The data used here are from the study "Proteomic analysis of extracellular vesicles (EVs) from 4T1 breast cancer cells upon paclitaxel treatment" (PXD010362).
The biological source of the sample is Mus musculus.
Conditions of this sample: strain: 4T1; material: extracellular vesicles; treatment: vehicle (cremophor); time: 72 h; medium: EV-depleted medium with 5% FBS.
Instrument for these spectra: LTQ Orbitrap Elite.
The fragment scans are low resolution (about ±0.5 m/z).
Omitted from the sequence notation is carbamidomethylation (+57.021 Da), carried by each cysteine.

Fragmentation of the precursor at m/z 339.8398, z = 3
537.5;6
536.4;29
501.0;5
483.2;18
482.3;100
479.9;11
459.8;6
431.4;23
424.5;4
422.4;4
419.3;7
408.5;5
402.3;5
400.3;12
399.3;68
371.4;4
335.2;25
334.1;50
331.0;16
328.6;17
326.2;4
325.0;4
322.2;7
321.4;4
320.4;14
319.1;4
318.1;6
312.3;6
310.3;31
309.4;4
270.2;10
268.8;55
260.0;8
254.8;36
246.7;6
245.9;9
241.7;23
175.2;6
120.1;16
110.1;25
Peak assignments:
* 175.2 = y1
* 335.2 = y2
* 482.3 = y3
* 241.7 = y3++
* 310.3 = y4++
* 431.4 = y6++
* 270.2 = b2
* 399.3 = b3
* 536.4 = b4
* 268.8 = b4++
* 318.1 = y2-NH3
* 371.4 = a3
* 334.1 = precursor-H2O+++
* 110.1 = immonium H
* 120.1 = immonium F
* 400.3 = b3 isotope
* 483.2 = y3 isotope
* 537.5 = b4 isotope
Peptide matches:
#1 RLEHFCR (0.99)
PTMs: only the fixed ones; Monoisotopic mass: 1016.4974 Da; Precursor mass error: +0.1 ppm; Intensity explained: 73%; Cleavages seen: 6 of 6; Protein's organism: Mus musculus; Precursor neutral mass: 1016.498 Da; Order taken from the database: none